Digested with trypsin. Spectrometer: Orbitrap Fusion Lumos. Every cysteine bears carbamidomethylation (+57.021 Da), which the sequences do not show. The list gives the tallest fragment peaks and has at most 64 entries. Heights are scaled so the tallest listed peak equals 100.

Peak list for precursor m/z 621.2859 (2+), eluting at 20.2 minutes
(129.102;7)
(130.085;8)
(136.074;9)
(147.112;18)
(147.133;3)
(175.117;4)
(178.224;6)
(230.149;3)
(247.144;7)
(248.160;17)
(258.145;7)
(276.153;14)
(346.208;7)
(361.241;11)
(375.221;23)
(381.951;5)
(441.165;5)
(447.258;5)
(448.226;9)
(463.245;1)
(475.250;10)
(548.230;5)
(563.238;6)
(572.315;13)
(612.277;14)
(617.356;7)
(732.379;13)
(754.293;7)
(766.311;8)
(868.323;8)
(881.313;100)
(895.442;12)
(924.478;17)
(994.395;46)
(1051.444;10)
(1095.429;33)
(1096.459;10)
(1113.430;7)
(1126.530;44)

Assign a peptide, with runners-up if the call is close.
DSDREYDLTK
Confidence in the match: 99%
Not ruled out: none found

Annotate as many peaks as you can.
881.31 b7
994.40 b8
1126.53 y9
147.11 y1
248.16 y2
924.48 y7
612.28 prec-H2O²⁺
361.24 y3
136.07 Y immonium
130.09 y1-NH3
766.31 b6
129.10 y1-H2O
548.23 b9²⁺
441.17 b7²⁺
230.15 y2-H2O

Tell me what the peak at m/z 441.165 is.
At m/z 441.165: b7²⁺, corresponding to the first 7 residues (DSDREYD), charge 2+.

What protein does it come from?
Dynamin-like GTPase OPA1, mitochondrial (Opa1, A1Z9N0), residues 354 to 363 (other genes whose proteins hold it: 1).

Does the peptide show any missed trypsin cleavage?
The chain stayed uncut after R4, which makes 1.